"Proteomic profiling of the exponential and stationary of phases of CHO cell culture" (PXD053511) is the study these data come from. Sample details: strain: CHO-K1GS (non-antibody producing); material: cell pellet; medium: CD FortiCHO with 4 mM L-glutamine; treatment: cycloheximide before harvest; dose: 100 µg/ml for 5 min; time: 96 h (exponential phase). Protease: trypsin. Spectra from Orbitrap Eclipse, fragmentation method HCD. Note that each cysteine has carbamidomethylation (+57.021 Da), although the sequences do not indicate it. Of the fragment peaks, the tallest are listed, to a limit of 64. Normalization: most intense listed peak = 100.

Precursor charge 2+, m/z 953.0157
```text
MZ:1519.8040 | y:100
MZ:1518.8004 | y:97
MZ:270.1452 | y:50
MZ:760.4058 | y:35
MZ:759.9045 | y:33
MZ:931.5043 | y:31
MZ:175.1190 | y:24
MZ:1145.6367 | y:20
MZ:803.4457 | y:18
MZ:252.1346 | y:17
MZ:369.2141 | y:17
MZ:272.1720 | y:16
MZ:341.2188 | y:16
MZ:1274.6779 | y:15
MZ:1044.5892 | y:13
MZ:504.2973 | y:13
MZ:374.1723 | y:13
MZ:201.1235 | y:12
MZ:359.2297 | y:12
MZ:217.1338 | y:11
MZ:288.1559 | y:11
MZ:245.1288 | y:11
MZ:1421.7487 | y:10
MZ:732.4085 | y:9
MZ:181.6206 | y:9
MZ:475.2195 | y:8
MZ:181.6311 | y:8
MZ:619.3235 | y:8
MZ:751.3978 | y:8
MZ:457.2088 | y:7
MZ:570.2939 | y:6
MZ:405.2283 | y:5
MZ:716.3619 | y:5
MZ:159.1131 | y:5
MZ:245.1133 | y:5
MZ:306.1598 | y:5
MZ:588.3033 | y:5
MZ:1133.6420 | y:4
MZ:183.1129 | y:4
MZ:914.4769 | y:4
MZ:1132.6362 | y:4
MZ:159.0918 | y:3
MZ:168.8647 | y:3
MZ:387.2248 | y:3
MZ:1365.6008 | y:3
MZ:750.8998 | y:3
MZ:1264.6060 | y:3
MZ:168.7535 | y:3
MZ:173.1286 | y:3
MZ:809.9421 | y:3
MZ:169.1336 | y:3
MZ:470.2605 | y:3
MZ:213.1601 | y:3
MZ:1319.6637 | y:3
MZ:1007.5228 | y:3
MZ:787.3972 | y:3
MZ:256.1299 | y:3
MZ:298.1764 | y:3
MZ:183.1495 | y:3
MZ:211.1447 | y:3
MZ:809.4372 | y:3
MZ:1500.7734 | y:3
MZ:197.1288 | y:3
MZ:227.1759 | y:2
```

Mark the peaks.
175.1190 [y1], 306.1598 [y2], 405.2283 [y3], 504.2973 [y4], 619.3235 [y5], 732.4085 [y6], 803.4457 [y7], 931.5043 [y8], 1044.5892 [y9], 1145.6367 [y10], 1274.6779 [y11], 1421.7487 [y12], 1518.8004 [y13], 759.9045 [y13(2+)], 809.4372 [y14(2+)], 201.1235 [b2], 288.1559 [b3], 387.2248 [b4], 914.4769 [y8-17], 750.8998 [y13-18(2+)], 751.3978 [y13-17(2+)], 183.1129 [b2-18], 270.1452 [b3-18], 369.2141 [b4-18], 173.1286 [a2], 359.2297 [a4], 169.1336 [internal VP-28], 197.1288 [internal VP], 217.1338 [internal PF-28], 245.1288 [internal PF], 374.1723 [internal PFE], 475.2195 [internal PFET], 588.3033 [internal PFETI], 716.3619 [internal PFETIQ], 760.4058 [y13(2+)+i], 809.9421 [y14(2+)+i], 1519.8040 [y13+i]

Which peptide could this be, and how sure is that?
LSSVPFETIQALDVVMR, high

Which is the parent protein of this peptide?
Protein argonaute-2 (Ago2, A0A9J7GUR3), residues 153 to 169 (not unique: other genes encoding it, 1).

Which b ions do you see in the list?
b2, b3 and b4.

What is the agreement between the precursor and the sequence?
Theoretical m/z = 953.0111, thus error = +4.8 ppm.